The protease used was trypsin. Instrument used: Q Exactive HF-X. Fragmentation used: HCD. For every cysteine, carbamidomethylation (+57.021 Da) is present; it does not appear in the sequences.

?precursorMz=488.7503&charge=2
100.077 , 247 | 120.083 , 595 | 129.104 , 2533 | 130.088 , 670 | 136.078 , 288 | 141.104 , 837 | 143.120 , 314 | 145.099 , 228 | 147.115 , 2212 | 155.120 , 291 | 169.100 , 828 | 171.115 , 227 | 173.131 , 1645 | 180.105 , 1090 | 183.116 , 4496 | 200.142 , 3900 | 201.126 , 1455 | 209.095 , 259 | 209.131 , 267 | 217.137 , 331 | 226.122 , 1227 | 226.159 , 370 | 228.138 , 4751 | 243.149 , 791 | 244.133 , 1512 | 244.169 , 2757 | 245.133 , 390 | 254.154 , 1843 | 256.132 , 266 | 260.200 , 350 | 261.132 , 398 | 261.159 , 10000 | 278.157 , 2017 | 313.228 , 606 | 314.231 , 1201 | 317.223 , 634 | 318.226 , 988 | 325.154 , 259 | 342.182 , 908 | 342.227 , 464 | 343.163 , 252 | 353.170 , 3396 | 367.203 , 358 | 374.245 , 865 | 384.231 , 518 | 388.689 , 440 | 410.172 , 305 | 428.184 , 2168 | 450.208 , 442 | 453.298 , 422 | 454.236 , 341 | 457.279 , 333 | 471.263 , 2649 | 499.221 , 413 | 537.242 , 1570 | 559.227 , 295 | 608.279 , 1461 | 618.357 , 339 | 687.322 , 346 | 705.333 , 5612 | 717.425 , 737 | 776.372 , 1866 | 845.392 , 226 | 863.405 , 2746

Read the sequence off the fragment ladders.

The precursor ion at m/z 488.7503 carries charge 2+, so its neutral mass is 975.486 Da.

y ladder as read from the C-terminus, with water plus a proton (19.018) as the base:
y1 147.115: +128.097 = K
y2 278.157: +131.042 = M
y4 450.208: +172.051 = a gap, perhaps D + G
y5 537.242: +87.034 = S
y6 608.279: +71.037 = A
y7 705.333: +97.054 = P
y8 776.372: +71.039 = A
y9 863.405: +87.033 = S
From the final y ion to the whole peptide (MH+): 113.09 = L/I

What the steps support is LSAPAS{172.051}MK; they leave the rest open. L stands for leucine or isoleucine, which have the same mass.

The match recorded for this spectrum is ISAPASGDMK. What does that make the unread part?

172.051 Da is GD, whose residues add up to 172.048.
Peptide mass: 975.470 Da (calculated).

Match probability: 0.99
Peak labels:
- y7+, 705.33
- b2-H2O+, 183.12
- y7++, 353.17
- a3+, 244.17
- y9+, 863.41
- y1-H2O+, 129.10
- y1+, 147.12
- int. PASGD, 428.18
- y2+, 278.16
- y8+, 776.37
- b3-H2O+, 254.15
- a2+, 173.13
- y5+, 537.24
- y6+, 608.28
- b2+, 201.13
- int. AP-CO, 141.10
- int. AP, 169.10
- y1-NH3+, 130.09
- y4+, 450.21
- y8++, 388.69
- y2-NH3+, 261.13
- y7-H2O+, 687.32
- int. PASGDM, 559.23
- int. SAP, 256.13
- y9-H2O+, 845.39